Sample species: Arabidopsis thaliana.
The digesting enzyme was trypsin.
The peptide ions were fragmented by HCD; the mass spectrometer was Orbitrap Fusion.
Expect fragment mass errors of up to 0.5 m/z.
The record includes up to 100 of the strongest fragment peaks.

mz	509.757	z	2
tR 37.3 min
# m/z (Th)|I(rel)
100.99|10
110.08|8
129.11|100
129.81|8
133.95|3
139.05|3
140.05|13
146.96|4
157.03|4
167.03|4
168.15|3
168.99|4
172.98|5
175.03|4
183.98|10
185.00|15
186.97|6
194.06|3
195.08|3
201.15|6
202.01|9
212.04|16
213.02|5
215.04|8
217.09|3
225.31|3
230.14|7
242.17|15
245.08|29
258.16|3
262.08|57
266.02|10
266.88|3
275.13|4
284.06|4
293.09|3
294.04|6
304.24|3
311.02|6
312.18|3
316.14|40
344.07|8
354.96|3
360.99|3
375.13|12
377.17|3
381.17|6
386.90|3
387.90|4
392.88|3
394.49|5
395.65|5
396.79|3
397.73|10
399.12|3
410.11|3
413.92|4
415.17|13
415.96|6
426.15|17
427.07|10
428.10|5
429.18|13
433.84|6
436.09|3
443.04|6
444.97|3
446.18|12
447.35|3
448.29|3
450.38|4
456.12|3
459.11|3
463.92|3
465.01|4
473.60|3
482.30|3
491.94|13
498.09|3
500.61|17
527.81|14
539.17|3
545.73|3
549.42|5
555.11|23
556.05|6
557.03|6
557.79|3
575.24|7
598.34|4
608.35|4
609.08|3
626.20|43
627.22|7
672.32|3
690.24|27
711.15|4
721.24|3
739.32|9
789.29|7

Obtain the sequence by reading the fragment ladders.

The precursor, m/z 509.757 with charge state 2+, has neutral mass 1017.499 Da.

With water plus a proton (19.018) as the starting point, the y ladder from the C-terminus reads:
y1 133.95: +114.93 = D
y2 262.08: +128.13 = K/Q
y3 375.13: +113.05 = L/I
y4 446.18: +71.05 = A
y5 575.24: +129.06 = E
y6 690.24: +115.00 = D
y7 789.29: +99.05 = V
Going from the last y ion to the whole peptide (MH+): 229.22 = a gap, perhaps D + N, or K/Q + T

From these steps alone: (229.22 Da)VDEAL(K/Q)D. Mass does not tell L from I, so L stands for either.

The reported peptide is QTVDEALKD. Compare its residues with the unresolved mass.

229.22 Da is QT, whose residues add up to 229.106.
Calculated mass 1017.498 Da; observed 1017.499 Da.

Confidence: very strong, 99%
Annotated peaks:
ion	m/z
a1	100.99
y1	133.95
a2	202.01
b2-H2O	212.04
b2	230.14
y2-NH3	245.08
y2	262.08
b3-H2O	311.02
y3	375.13
b4-H2O	426.15
y4-NH3	429.18
y4	446.18
y4 isotope	447.35
parent-H2O++	500.61
b5-H2O	555.11
y5	575.24
b6-H2O	626.20
y6	690.24
b7-H2O	739.32
y7	789.29